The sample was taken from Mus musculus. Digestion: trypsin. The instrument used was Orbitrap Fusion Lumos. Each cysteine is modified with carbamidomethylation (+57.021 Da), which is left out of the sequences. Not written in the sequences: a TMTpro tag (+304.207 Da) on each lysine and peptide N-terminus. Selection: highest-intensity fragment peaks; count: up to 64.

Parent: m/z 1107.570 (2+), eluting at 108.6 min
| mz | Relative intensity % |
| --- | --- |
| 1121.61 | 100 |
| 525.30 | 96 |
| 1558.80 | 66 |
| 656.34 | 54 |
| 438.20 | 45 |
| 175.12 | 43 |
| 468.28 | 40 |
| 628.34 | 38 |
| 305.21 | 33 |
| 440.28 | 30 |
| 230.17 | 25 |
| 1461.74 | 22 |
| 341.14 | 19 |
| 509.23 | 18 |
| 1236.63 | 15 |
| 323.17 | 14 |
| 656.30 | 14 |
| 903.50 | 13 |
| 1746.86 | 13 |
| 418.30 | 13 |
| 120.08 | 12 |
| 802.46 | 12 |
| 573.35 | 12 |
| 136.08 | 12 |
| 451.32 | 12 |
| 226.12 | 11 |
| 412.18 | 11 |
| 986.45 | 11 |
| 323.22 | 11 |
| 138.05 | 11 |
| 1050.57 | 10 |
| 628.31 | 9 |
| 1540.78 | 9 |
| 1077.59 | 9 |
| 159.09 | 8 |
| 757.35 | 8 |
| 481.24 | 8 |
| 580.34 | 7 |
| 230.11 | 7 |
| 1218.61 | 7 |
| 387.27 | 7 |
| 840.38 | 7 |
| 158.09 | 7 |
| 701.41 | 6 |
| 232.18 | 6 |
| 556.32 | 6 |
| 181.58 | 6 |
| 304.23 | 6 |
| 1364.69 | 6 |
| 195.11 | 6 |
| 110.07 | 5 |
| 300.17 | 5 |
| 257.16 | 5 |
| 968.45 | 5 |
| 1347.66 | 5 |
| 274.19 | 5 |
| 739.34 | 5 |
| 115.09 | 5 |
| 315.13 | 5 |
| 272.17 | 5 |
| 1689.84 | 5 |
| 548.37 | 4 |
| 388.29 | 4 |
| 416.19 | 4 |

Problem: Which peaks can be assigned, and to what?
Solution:
ion	m/z
F immonium	120.08
Y immonium	136.08
y(1)-NH3	158.09
W immonium	159.09
y(1)	175.12
int PP	195.11
int PQ	226.12
int TQ	230.11
y(2)-NH3	257.16
int WL-CO	272.17
y(2)	274.19
int WL	300.17
intact tag	305.21
int QDA	315.13
int PPQ	323.17
int PQD	341.14
y(3)	387.27
int PQDA	412.18
int TQW	416.19
int PPQD	438.20
a(1)	440.28
b(1)	468.28
int PPQDA	509.23
b(2)	525.30
y(4)-NH3	556.32
y(4)	573.35
a(3)	628.34
int PPQDAF	656.30
b(3)	656.34
y(5)	701.41
y(6)	802.46
y(7)	903.50
y(8)	1050.57
y(9)	1121.61
y(10)	1236.63
y(11)-NH3	1347.66
y(11)	1364.69
y(12)	1461.74
y(13)-H2O	1540.78
y(13)	1558.80
y(14)	1689.84
y(15)	1746.86

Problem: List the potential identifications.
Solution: YGMPPQDAFTTQWLVR (confident)

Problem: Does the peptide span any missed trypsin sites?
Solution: No.

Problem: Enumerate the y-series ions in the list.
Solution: y1, y2, y3, y4, y5, y6, y7, y8, y9, y10, y11, y12, y13, y14 and y15.

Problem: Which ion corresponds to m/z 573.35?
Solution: The peak at m/z 573.35 is y(4): the last 4 residues (WLVR), charge 1+.